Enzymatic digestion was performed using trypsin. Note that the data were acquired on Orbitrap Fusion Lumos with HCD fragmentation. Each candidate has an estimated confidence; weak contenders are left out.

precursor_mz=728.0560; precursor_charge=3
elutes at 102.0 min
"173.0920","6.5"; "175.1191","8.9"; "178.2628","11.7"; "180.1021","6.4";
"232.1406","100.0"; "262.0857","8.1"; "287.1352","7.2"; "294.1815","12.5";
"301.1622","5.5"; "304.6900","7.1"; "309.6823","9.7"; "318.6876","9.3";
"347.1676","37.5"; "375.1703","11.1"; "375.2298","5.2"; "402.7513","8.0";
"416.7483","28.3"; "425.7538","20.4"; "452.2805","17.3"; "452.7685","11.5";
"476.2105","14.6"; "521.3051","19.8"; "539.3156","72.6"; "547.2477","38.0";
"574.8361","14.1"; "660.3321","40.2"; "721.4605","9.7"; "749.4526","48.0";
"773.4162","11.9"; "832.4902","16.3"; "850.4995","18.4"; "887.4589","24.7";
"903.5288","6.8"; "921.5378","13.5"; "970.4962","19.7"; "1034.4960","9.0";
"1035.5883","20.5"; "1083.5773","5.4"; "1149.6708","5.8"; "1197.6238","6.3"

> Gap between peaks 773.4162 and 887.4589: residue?
Spacing 114.0427 -> asparagine (N), residue mass 114.0429.

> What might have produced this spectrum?
[+304.2071]-FSPLTANLM[+15.9949]NLLAEN[+0.9840]GR (prob. 99%)

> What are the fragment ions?
y1: 175.12
y2: 232.14
y3: 347.17
y4: 476.21
y5: 547.25
y6: 660.33
y7: 773.42
y8: 887.46
y9: 1034.50
b1: 452.28
b2: 539.32
b4: 749.45
b5: 850.50
b6: 921.54
b7: 1035.59
y9-CH4SO: 970.50
y10-CH4SO: 1083.58
y11-CH4SO: 1197.62
b2-H2O: 521.31
b5-H2O: 832.49
b6-H2O: 903.53
a4: 721.46
internal-TA: 173.09
internal-M[+15.9949]N: 262.09
internal-TAN: 287.14
internal-NLM[+15.9949]: 375.17

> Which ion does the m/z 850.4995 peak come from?
The ion at m/z 850.4995 is b5, corresponding to the first 5 residues (FSPLT), charge 1+.

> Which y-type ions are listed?
y1, y2, y3, y4, y5, y6, y7, y8 and y9.

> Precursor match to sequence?
Computed m/z 728.0548, giving +1.7 ppm error.

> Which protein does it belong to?
ATP synthase peripheral stalk subunit OSCP, mitochondrial (Atp5po, Q9DB20), residues 101 to 117.